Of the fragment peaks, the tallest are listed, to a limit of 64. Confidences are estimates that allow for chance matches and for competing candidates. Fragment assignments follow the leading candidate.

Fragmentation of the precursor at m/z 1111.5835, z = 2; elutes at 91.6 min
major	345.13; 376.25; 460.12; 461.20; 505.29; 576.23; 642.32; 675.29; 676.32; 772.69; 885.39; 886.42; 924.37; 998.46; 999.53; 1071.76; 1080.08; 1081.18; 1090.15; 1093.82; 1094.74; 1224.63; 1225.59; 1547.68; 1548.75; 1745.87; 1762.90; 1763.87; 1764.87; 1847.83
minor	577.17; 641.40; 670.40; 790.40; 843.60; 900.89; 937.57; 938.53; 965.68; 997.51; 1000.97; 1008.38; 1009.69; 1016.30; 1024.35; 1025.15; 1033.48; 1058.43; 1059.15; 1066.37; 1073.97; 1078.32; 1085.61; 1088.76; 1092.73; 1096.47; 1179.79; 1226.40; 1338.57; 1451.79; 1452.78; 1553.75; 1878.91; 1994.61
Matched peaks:
- 376.25: y1
- 505.29: y2
- 576.23: y3
- 675.29: y4
- 790.40: y5
- 937.57: y6
- 1008.38: y7
- 1224.63: y9
- 1451.79: y11
- 1762.90: y14
- 345.13: b1
- 460.12: b2
- 670.40: b4
- 885.39: b6
- 998.46: b7
- 1547.68: b12
- 1745.87: y14-NH3
- 1096.47: b8-NH3
- 642.32: a4
- 461.20: b2 13C
- 676.32: y4 13C
Potential peptides:
1) [TMT6plex]-DDPLTNLN[Deamidated]TAFDVAEK[TMT6plex]: moderate, 70%
2) [TMT6plex]-DDPLTN[Deamidated]LNTAFDVAEK[TMT6plex]: very weak, 10%
3) none of these: very weak, 20%
The site of the modification is ambiguous.
Neutral mass: 2221.152 Da

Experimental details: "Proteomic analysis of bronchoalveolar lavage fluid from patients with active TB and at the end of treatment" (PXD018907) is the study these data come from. The biological source of the sample is Homo sapiens. Sample conditions: material: bronchoalveolar lavage fluid supernatant; mixed groups: active TB pretreatment and end of treatment in one TMT set; extract: albumin and IgG depleted, C18 StageTip fractionated peptides; fraction: fraction 3. Proteolytic enzyme: trypsin. Setup: Orbitrap Fusion Lumos, CID. The fragment scans are low resolution (about ±0.5 m/z).